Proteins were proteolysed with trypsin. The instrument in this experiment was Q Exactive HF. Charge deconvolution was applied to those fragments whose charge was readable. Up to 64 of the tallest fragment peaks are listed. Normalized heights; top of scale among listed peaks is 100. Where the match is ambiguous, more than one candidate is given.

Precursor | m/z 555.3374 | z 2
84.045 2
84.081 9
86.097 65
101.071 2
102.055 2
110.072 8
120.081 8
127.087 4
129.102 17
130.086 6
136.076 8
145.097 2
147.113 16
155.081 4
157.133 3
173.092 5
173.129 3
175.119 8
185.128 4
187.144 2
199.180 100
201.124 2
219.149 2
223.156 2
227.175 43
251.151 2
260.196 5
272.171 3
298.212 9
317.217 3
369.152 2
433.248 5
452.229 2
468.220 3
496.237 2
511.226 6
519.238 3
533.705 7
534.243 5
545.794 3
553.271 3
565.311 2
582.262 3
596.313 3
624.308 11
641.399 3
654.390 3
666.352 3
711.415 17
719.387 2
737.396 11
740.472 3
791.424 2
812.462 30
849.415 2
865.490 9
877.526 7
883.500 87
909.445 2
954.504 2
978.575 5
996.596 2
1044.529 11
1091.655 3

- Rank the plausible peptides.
  LIATGSGHLIK
Confidence: firm, 99%

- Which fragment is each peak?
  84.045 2 ?
84.081 9 imm(K-17)
86.097 65 imm(L/I)
101.071 2 ?
102.055 2 ?
110.072 8 imm(H)
120.081 8 ?
127.087 4 ?
129.102 17 y1-18
130.086 6 y1-17
136.076 8 ?
145.097 2 int AT-28
147.113 16 y1
155.081 4 int AT-18
157.133 3 int IA-28
173.092 5 int AT
173.129 3 ?
175.119 8 ?
185.128 4 int IA
187.144 2 ?
199.180 100 a2
201.124 2 ?
219.149 2 ?
223.156 2 int HL-28
227.175 43 b2
251.151 2 int HL
260.196 5 y2
272.171 3 ?
298.212 9 b3
317.217 3 ?
369.152 2 ?
433.248 5 y9-18(2+)
452.229 2 ?
468.220 3 ?
496.237 2 ?
511.226 6 ?
519.238 3 ?
533.705 7 ?
534.243 5 ?
545.794 3 ?
553.271 3 ?
565.311 2 ?
582.262 3 ?
596.313 3 ?
624.308 11 ?
641.399 3 ?
654.390 3 y6
666.352 3 ?
711.415 17 y7
719.387 2 b8-18
737.396 11 b8
740.472 3 ?
791.424 2 ?
812.462 30 y8
849.415 2 ?
865.490 9 y9-18
877.526 7 ?
883.500 87 y9
909.445 2 ?
954.504 2 ?
978.575 5 y10-18
996.596 2 ?
1044.529 11 ?
1091.655 3 ?

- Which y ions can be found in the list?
  y1, y2, y6, y7, y8 and y9.

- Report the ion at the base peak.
  That peak, m/z 199.180, is a2: the first 2 residues (LI), charge 1+, minus CO.

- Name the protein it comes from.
  Protein EARLY-RESPONSIVE TO DEHYDRATION 7, chloroplastic (ERD7, O48832), residues 257 to 267; number of other genes with the same peptide: 1.